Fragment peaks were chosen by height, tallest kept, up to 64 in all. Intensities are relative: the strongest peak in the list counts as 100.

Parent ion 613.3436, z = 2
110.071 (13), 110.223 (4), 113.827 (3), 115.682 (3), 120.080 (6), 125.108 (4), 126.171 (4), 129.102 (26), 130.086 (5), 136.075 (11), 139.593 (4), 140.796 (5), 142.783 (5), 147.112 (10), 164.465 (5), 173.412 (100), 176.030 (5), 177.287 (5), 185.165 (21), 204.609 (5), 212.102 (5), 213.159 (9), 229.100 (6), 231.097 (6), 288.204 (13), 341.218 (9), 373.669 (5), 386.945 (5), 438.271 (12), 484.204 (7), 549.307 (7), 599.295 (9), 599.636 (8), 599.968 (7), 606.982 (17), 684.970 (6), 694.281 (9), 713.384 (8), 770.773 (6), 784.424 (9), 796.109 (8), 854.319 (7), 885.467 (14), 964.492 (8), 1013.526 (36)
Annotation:
| m/z | ion |
|---|---|
| 147.112 | y1 |
| 438.271 | y4 |
| 713.384 | y7 |
| 784.424 | y8 |
| 1013.526 | y11 |
| 213.159 | b2 |
| 341.218 | b4 |
| 885.467 | b10 |
| 129.102 | y1-H2O |
| 130.086 | y1-NH3 |
| 185.165 | a2 |
Peptide: LVGATATSSPPPK (secure)
Mass error: +1.0 ppm
Share of listed intensity explained: 33%
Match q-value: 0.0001
Taxon: Homo sapiens
Order not fixed by the main ion series: L1-V2, G3-A4, T7-S9

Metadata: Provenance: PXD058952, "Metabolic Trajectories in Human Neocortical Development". The sample was obtained from Homo sapiens. The peptides result from digestion with trypsin. Run on Orbitrap Fusion, fragmented with HCD.